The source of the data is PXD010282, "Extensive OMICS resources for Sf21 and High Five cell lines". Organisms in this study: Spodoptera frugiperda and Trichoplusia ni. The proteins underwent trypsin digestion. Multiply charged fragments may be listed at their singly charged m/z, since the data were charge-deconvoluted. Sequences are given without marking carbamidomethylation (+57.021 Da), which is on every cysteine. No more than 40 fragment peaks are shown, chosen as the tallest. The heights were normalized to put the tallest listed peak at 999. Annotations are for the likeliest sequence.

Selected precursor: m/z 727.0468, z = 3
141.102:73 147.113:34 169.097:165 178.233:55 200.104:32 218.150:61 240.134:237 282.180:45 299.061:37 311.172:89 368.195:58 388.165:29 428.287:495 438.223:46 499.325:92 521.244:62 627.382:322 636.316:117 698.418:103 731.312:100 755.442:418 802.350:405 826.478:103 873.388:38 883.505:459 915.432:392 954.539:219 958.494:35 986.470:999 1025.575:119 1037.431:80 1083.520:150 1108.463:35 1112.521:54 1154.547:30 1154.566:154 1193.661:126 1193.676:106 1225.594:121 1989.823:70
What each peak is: 147.113 = y(1) +K | 218.150 = y(2) +A | 428.287 = y(4) +PL | 499.325 = y(5) +A | 627.382 = y(7) +GA | 698.418 = y(8) +A | 755.442 = y(9) +G | 826.478 = y(10) +A | 883.505 = y(11) +G | 954.539 = y(12) +A | 1025.575 = y(13) +A | 1193.661 = y(15) +PA | 388.165 = b(3) +SYH | 731.312 = b(7) | 802.350 = b(8) +A | 915.432 = b(9) +L | 986.470 = b(10) +A | 1083.520 = b(11) +P | 1154.566 = b(12) +A | 1225.594 = b(13) +A | 141.102 = int AP-CO | 169.097 = int AP | 200.104 = int GAA | 240.134 = int APA | 282.180 = int LAP | 311.172 = int APAA | 368.195 = int PAAAG
Likeliest peptide: SYHQSGAALAPAAAGAGAGAAPLAK
Confidence: firm
Lower-ranked matches: none found
Calculated mass: 2178.1182 Da
Matched intensity: 88%
Cleavages seen: 17 of 24
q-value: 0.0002
Organism: Trichoplusia ni
Precursor neutral mass: 2178.119 Da
Order not fixed by the main ion series: S1-H3, Q4-A7, G19-A20, P22-L23